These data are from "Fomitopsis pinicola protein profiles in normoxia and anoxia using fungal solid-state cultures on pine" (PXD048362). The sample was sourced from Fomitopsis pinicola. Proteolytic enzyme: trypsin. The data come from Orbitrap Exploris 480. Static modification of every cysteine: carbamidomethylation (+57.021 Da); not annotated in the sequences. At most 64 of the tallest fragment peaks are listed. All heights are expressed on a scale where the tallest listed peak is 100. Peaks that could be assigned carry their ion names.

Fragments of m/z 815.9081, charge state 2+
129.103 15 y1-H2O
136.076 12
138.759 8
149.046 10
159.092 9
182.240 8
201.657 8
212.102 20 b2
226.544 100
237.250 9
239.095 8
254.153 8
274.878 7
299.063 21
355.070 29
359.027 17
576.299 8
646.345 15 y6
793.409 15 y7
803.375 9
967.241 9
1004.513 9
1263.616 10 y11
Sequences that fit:
* NPGVENNLFAGELEK 90%
Formula: C71H111N19O25
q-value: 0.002
From protein: BRO domain-containing protein 1 (FOMPIDRAFT_1014869, S8EG37)
Precursor neutral mass: 1629.802 Da